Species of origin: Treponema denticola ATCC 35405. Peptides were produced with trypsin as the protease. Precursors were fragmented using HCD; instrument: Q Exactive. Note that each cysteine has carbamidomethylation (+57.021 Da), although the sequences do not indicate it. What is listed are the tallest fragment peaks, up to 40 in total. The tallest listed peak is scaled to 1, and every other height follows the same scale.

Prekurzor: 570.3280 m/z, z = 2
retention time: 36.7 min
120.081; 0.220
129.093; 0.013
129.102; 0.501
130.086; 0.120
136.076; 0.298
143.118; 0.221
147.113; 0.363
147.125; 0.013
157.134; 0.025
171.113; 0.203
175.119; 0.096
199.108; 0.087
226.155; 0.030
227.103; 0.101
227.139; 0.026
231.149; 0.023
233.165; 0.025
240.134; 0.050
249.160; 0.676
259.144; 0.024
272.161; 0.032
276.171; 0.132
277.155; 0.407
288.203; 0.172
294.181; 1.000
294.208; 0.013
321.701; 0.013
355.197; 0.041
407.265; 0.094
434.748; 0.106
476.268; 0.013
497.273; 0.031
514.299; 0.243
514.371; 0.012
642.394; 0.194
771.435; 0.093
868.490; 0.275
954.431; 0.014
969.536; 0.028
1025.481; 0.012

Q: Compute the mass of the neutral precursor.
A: Taking the proton mass 1.00728 off the m/z and then multiplying by 2 gives 1138.641 Da.

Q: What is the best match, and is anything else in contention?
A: GLTPEKPELR
Probability: 0.99

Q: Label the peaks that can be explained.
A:
y(1)+	175.119
y(2)+	288.203
y(4)+	514.299
y(5)+	642.394
y(5)++	321.701
y(6)+	771.435
y(7)+	868.490
y(7)++	434.748
y(8)+	969.536
b(2)+	171.113
b(3)+	272.161
y(4)-NH3+	497.273
y(8)-H2O++	476.268
a(2)+	143.118
int(PEK)	355.197

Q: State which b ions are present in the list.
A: b2 and b3.

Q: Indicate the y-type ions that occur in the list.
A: y1, y2, y4, y5, y6, y7 and y8.

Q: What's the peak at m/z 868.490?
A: The peak at m/z 868.490 comes from y(7)+, that is, the last 7 residues (PEKPELR), charge 1+.